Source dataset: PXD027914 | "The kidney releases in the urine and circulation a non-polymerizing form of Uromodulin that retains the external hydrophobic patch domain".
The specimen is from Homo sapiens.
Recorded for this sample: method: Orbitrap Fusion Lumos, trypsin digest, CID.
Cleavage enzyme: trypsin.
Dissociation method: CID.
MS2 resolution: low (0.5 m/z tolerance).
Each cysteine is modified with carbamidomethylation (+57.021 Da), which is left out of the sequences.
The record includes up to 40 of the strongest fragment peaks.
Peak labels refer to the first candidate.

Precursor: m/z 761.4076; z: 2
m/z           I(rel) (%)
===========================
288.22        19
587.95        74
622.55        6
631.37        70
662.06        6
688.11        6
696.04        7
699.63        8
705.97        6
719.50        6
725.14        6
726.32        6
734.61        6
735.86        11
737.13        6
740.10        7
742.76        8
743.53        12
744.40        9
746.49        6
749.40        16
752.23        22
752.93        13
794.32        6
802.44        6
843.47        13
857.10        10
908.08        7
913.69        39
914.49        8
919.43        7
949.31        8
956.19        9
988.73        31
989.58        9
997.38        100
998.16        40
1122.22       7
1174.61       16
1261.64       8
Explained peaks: 288.22 -> y2 | 587.95 -> y11(2+) | 631.37 -> y5 | 688.11 -> y13(2+) | 752.23 -> prec-18(2+) | 802.44 -> y7 | 949.31 -> y8 | 1174.61 -> y11 | 1261.64 -> y12
Sequence: FISPGAFNGLTELR, 99%
PTMs: none | Chemical formula: C70H108N18O20 | Calculated monoisotopic mass: 1520.7987 Da | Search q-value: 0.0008 | Peptide ends: one end was not made by the enzyme | Residues whose order the peaks leave open: P4-A6, N8-G9, L10-E12, L13-R14